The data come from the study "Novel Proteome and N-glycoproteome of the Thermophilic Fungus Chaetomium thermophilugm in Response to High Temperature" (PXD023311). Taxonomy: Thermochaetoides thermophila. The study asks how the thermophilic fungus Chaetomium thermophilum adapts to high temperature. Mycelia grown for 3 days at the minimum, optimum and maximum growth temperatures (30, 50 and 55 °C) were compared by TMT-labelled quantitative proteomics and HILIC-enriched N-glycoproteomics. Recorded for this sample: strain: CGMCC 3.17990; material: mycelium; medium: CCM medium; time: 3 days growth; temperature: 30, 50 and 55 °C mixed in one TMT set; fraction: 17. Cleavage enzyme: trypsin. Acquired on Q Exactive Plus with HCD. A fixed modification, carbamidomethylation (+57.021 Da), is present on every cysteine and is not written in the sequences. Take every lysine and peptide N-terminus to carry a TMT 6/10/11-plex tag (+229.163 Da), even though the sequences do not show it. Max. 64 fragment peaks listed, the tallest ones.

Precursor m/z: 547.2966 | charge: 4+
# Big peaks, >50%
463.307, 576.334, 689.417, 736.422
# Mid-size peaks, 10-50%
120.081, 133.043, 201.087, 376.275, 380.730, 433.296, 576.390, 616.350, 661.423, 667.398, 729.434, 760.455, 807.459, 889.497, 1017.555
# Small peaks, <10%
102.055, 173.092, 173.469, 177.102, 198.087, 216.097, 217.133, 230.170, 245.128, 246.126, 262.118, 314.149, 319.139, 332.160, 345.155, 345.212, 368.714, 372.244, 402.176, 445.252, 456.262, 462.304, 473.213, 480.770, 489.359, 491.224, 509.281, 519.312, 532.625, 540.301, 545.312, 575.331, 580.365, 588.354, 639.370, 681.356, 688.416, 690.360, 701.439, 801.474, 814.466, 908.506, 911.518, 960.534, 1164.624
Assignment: AAFGLAEAGFNTACISK [confident]
Mods: only the fixed ones
Calculated mass: 2185.1607 Da
Backbone bonds with an ion: 15 of 16
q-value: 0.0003
Measured neutral mass: 2185.157 Da
Residues the ladder does not order: A1-A2
Labelled peaks:
376.28 y1
463.31 y2
576.39 y3
736.42 y4
368.71 y4++
807.46 y5
908.51 y6
372.24 b2
519.31 b3
576.33 b4
689.42 b5
760.46 b6
889.50 b7
960.53 b8
1017.56 b9
1164.62 b10
661.42 a5
173.09 int TA
198.09 int NT-H2O
201.09 int AE
216.10 int NT
262.12 int FN
319.14 int GFN
102.06 E immonium
120.08 F immonium
133.04 C(cam) immonium
230.17 whole tag